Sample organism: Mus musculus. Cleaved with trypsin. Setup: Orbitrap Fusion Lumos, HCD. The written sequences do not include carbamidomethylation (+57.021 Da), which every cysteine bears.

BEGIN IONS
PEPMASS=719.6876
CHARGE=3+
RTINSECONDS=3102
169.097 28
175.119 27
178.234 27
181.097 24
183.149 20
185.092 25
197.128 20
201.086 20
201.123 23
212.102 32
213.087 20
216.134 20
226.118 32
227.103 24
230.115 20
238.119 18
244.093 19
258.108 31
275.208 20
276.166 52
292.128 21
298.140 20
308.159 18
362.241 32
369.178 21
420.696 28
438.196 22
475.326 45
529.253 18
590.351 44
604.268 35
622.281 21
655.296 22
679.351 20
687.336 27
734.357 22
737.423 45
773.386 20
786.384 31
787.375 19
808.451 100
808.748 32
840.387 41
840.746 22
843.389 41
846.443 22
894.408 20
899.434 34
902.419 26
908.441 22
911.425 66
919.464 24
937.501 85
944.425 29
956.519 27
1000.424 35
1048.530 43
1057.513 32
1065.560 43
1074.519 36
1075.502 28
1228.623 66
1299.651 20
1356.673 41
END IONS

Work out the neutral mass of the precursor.
2156.041 Da, which is the difference m/z − 1.00728 multiplied by 3.

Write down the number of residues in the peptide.
Peptide length = 19 residues.

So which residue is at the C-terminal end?
Residue: lysine (K).

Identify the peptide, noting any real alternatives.
QTIENSQGAYQEAFDISKK - 99%

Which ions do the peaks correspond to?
{"y(7)": 808.451, "y(8)": 937.501, "b(9)-H2O": 911.425, "y(10)": 1228.623, "y(6)": 737.423, "y(4)": 475.326, "y(5)": 590.351, "y(9)-NH3": 1048.530, "y(9)": 1065.560, "b(8)-H2O": 840.387, "y(12)": 1356.673, "y(16)-NH3^2": 899.434, "b(2)-H2O": 212.102, "y(3)": 362.241, "internal QE": 258.108, "y(14)^2": 786.384, "internal IS": 201.123, "b(6)-H2O": 655.296, "y(13)-NH3^2": 734.357, "internal YQ": 292.128, "internal EA": 201.086, "y(2)": 275.208, "internal SK": 216.134, "y(11)": 1299.651, "b(2)-NH3": 213.087, "b(2)": 230.115, "internal EN": 244.093}